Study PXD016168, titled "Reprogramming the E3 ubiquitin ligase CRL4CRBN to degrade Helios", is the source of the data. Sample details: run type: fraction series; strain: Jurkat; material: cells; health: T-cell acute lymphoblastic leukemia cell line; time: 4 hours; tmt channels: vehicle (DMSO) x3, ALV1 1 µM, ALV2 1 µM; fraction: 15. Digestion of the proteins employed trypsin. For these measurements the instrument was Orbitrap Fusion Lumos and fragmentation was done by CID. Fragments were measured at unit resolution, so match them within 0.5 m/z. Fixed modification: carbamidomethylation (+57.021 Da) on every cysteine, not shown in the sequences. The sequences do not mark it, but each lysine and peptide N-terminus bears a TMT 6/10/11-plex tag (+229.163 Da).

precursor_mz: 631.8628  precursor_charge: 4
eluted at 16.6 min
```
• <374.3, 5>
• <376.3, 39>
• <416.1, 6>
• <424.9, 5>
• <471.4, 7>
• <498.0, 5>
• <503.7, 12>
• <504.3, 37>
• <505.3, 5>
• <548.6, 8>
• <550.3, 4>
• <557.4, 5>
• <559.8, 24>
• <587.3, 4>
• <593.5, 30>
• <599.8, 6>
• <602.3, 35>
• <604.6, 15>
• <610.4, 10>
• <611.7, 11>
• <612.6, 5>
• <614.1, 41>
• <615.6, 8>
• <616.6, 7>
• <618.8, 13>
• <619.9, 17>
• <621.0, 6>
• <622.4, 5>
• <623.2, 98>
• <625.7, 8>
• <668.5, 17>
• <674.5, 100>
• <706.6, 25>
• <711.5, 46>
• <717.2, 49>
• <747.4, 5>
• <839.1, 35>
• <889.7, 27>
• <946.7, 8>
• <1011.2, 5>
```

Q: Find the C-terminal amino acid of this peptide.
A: K, lysine.

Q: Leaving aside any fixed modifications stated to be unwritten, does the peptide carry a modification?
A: Yes - oxidation on M6.

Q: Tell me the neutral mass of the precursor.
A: The value is 2523.422 Da, the product of (m/z − 1.00728) and 4.

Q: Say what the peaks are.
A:
674.5 → b15(3+)
717.2 → b16(3+)
376.3 → y1
504.3 → y2
839.1 → b12(2+)
889.7 → b13(2+)
706.6 → b9(2+)
559.8 → b12(3+)
503.7 → b10(3+)
548.6 → y8-18(2+)
946.7 → b14(2+)
1011.2 → b15(2+)
374.3 → y4(2+)
747.4 → y4
424.9 → y5(2+)
505.3 → y2+i
557.4 → y8(2+)

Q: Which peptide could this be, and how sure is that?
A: RKPPAM(+15.99)GQAPPATNEQK
Certainty: confident

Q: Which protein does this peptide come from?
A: Serine/threonine-protein kinase tousled-like 2 (TLK2, Q86UE8), residues 345 to 361.

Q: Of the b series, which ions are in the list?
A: b9, b10, b12, b13, b14, b15 and b16.

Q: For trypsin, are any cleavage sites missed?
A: Missed sites: 1, after R1.

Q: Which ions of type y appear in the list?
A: y1, y2, y4, y5 and y8.